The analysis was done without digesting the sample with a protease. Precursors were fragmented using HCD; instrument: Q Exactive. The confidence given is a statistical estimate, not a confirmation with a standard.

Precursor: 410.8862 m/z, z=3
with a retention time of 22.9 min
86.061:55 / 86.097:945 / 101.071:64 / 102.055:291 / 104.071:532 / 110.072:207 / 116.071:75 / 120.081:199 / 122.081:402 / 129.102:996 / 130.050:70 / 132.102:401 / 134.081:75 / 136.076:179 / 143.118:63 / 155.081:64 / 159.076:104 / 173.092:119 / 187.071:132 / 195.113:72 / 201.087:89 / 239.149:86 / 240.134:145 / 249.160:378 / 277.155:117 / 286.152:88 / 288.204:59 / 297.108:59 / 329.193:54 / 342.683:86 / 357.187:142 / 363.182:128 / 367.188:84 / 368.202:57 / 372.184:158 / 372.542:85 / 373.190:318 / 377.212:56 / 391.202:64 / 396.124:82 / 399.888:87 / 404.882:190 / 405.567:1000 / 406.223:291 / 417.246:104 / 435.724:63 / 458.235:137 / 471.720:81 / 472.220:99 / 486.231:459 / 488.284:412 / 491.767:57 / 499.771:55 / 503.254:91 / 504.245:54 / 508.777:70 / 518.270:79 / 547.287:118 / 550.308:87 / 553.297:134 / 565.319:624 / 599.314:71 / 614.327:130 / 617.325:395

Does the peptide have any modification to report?
No.

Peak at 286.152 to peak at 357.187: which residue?
The spacing of 71.035 matches alanine (A), whose residue mass is 71.037.

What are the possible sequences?
REAEKEAERL - very high

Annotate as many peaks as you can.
[(86.097, "immonium L/I"), (102.055, "immonium E"), (132.102, "y1"), (286.152, "b2"), (288.204, "y2"), (329.193, "a3"), (357.187, "b3"), (363.182, "b6-H2O++"), (372.184, "b6++"), (404.882, "prec-H2O+++"), (417.246, "y3"), (458.235, "a4"), (486.231, "b4"), (488.284, "y4"), (599.314, "y5-H2O"), (614.327, "b5"), (617.325, "y5")]

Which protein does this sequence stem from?
Histone acetyltransferase KAT6B (KAT6B, Q8WYB5), residues 1002 to 1011.

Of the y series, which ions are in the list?
y1, y2, y3, y4 and y5.

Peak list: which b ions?
b2, b3, b4, b5 and b6.

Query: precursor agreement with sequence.
Against the calculated m/z of 410.8861, the error is +0.3 ppm.